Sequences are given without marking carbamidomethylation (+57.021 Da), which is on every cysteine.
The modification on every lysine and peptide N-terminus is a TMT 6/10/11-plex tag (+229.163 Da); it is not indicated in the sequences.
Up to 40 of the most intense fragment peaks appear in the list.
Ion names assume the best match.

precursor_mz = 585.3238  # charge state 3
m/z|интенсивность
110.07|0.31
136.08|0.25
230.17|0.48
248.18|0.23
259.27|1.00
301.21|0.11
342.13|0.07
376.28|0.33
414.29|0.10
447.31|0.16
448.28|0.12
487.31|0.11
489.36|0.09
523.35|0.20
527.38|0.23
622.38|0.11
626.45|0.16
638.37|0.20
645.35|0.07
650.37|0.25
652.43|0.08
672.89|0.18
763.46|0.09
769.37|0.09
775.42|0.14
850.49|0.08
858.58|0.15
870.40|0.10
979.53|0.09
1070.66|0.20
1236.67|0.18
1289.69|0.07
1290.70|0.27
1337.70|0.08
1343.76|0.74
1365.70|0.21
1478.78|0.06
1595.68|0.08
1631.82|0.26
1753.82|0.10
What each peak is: 376.28: y1; 523.35: y2; 638.37: y3; 775.42: y4; 487.31: b3; 650.37: b4; 763.46: b5; 850.49: b6; 979.53: b7; 622.38: a4; 110.07: imm(H); 136.08: imm(Y); 230.17: intact tag
Proposed peptide: LSGYISEHDFK
Match probability: 99%
PTMs: only the fixed ones | Formula: C75[13C]8H126N16[15N]2O23 | Calculated mass: 1752.9452 Da | Precursor error: +2.5 ppm | Matched intensity: 34% | Bond coverage: 8 of 10 | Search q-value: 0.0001 | Protein: Probable 3-hydroxyacyl-CoA dehydrogenase (fadN, O32178) | Location: 721-731 | Taxon: Bacillus subtilis | Observed mass: 1752.950 Da

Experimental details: The sample material stems from Bacillus subtilis PY79. Conditions of this sample: strain: PY79; material: mature spores; extract: high pH reversed-phase peptide fraction; fraction: 4. Protein cleavage by trypsin. Data acquired on Orbitrap Fusion.